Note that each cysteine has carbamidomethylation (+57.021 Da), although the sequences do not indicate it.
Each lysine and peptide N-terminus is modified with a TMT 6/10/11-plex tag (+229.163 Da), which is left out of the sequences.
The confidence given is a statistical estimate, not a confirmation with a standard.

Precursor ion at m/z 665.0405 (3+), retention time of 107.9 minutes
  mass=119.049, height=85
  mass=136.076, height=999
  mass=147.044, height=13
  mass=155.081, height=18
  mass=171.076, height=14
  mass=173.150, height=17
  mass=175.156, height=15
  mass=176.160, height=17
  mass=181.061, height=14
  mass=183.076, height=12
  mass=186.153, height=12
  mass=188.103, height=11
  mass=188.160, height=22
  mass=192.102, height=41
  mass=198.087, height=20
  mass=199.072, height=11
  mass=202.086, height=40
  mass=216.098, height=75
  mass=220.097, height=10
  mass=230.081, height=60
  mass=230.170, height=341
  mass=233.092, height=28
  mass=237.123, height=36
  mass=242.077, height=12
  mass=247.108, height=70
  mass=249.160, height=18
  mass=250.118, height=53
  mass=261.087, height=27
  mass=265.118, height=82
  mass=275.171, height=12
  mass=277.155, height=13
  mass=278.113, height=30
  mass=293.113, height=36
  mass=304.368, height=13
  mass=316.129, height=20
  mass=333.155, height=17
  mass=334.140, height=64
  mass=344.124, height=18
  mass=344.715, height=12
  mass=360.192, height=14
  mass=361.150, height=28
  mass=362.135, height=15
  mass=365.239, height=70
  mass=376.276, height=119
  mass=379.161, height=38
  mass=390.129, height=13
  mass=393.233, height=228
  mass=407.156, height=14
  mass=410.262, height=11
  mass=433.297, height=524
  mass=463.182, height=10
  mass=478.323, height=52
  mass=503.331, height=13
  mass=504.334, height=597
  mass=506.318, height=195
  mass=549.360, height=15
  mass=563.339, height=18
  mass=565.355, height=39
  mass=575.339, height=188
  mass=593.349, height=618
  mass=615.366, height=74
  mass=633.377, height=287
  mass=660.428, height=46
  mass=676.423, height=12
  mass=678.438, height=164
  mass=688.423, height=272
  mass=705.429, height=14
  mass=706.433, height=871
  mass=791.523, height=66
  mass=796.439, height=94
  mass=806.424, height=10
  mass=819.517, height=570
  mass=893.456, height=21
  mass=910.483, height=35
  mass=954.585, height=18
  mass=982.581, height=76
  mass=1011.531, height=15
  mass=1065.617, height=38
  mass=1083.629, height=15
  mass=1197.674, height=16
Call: YISLIYTNYEAGK
Assignment confidence: near certain
PTMs: only the fixed ones; Chemical formula: C88[13C]8H147N17[15N]2O26; Calculated mass: 1992.0974 Da; Mass error: +1.2 ppm; Cleavages seen: 12 of 12; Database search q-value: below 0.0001; From protein: Glutathione S-transferase P (GSTP1, P09211); Residues: 104-116
Peak labels:
136.076: imm Y
706.433: b4
593.349: b3
504.334: y3
819.517: b5
433.297: y2
230.170: intact tag
633.377: y4
688.423: b4-18
393.233: b1
506.318: b2
575.339: b3-18
678.438: a4
376.276: y1
796.439: y5
265.118: int. YT
982.581: b6
216.098: int. TN
615.366: y4-18
247.108: int. YT-18
365.239: a1
791.523: a5
250.118: int. NY-28
478.323: a2
565.355: a3
1065.617: b7-18
379.161: int. YTN
293.113: int. YE
237.123: int. YT-28
910.483: y6
278.113: int. NY
361.150: int. YTN-18
893.456: y6-17
198.087: int. TN-18
954.585: a6
249.160: int. IY-28
1197.674: b8
1011.531: y7
1083.629: b7
407.156: int. NYE
277.155: int. IY
188.103: int. TN-28

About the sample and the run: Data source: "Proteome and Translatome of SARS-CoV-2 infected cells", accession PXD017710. Source species: Homo sapiens. The protease here was trypsin. The spectra come from Q Exactive HF, and fragmentation was by HCD.